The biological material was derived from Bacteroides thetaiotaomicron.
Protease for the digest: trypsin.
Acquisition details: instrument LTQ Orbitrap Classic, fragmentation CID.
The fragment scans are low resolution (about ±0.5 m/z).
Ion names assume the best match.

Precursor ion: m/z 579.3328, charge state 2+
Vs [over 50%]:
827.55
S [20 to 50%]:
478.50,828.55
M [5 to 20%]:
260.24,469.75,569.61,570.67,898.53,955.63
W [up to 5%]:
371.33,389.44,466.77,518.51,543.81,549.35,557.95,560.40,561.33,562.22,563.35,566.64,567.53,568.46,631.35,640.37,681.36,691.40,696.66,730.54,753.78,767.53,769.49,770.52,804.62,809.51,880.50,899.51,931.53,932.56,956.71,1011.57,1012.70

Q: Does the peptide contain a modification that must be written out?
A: No, none.

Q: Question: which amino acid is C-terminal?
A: The residue is lysine (K).

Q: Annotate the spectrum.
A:
- y2+ +LK, 260.24
- y5+ +LEE, 631.35
- y7+ +PV, 827.55
- y8+ +K, 955.63
- y8++, 478.50
- b7+, 769.49
- b8+ +E, 898.53
- b9+ +L, 1011.57
- y3-H2O+, 371.33
- y7-H2O+, 809.51
- precursor-H2O++, 570.67
- b7+ iso1, 770.52
- y7+ iso1, 828.55
- b8+ iso1, 899.51
- y8+ iso1, 956.71
- b9+ iso1, 1012.70

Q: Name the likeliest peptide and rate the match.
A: AMKPVLEELK (99%)